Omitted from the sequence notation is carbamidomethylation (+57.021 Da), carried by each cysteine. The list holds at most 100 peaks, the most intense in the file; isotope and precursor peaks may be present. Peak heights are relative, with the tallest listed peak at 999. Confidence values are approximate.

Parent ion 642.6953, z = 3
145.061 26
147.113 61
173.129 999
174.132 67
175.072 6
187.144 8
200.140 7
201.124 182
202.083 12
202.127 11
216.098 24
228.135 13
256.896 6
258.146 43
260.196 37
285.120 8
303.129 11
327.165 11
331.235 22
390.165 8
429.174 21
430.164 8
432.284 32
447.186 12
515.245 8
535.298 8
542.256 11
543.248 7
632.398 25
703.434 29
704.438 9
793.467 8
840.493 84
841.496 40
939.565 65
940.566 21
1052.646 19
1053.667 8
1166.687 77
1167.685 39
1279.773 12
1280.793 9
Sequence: SLGSSNTINIVHATVTALK, confident
PTMs: none
Precursor error: +3.0 ppm
Explained intensity: 95%
Backbone bonds with an ion: 13 of 18
Observed mass: 1925.064 Da
Residues the ladder does not order: S1-L2, S4-T7, T14-V15
Interpreted peaks: 145.061: GS internal; 147.113: y1+; 173.129: a2+; 174.132: a2+ isotope; 175.072: SS internal; 200.140: IN-CO internal; 201.124: b2+; 202.083: SN internal; 202.127: b2+ isotope; 216.098: NT internal; 228.135: IN internal; 258.146: b3+; 260.196: y2+; 285.120: SNT-H2O internal; 303.129: SNT internal; 327.165: b4-H2O+; 331.235: y3+; 390.165: SSNT internal; 432.284: y4+; 632.398: y6+; 703.434: y7+; 704.438: y7+ isotope; 840.493: y8+; 841.496: y8+ isotope; 939.565: y9+; 940.566: y9+ isotope; 1052.646: y10+; 1166.687: y11+; 1167.685: y11+ isotope; 1279.773: y12+

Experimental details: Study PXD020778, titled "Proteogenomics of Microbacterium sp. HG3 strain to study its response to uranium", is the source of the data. The sample was obtained from Microbacterium sp. Recorded for this sample: strain: HG3. The sample was digested using trypsin. The experiment used Q Exactive HF as its mass spectrometer.